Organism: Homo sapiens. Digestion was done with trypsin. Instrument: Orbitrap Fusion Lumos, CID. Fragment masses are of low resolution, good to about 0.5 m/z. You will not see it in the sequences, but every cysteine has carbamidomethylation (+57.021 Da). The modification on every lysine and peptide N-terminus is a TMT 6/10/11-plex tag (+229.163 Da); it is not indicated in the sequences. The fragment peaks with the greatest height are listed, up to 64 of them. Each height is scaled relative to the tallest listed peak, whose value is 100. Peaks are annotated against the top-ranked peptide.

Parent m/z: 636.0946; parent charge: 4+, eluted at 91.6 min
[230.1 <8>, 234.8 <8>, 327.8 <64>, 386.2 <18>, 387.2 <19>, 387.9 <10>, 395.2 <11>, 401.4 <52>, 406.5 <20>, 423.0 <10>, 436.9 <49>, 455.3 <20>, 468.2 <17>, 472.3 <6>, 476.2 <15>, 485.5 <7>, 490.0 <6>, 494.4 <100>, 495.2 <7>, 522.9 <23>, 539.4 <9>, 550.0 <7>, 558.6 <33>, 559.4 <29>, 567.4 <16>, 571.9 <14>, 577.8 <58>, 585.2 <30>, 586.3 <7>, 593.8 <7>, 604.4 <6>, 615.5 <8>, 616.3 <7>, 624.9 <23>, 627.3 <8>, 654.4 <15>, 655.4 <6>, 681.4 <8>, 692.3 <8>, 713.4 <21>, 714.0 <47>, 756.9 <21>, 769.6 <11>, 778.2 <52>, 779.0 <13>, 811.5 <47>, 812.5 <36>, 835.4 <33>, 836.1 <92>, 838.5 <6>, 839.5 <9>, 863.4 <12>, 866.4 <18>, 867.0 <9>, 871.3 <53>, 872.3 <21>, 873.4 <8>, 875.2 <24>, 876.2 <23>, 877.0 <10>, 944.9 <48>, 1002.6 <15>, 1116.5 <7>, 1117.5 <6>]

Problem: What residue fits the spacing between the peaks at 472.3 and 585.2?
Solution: The match is leucine or isoleucine (L/I): gap 112.9, residue mass 113.1.

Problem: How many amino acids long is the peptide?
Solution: The peptide has 18 residues.

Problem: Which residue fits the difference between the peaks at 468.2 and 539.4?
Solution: The residue matching the gap of 71.2 is alanine (A), residue mass 71.0.

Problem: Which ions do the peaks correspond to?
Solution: y4 = 472.3; y5 +L = 585.2; y7 +PE = 811.5; y10^2 +CPK = 713.4; y10^3 = 476.2; y11^2 +E = 778.2; y12^2 +D = 835.4; y13^2 +A = 871.3; y14^2 +F = 944.9; y16^3 +AD = 692.3; b2 +TH = 468.2; b2^2 = 234.8; b3 +A = 539.4; b4 +D = 654.4; b4^2 = 327.8; b5^2 +F = 401.4; b6^2 +A = 436.9; b7^2 +D = 494.4; b8 +E = 1116.5; b8^2 = 558.6; b11^2 +CPK = 866.4; b11^3 = 577.8; y5 iso1 = 586.3; b4 iso1 = 655.4; b8 iso1 = 1117.5

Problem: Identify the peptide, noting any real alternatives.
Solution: THADFADECPKPELLAIR (confident)

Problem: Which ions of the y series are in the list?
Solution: y4, y5, y7, y10, y11, y12, y13, y14 and y16.

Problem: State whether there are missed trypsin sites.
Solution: It has none.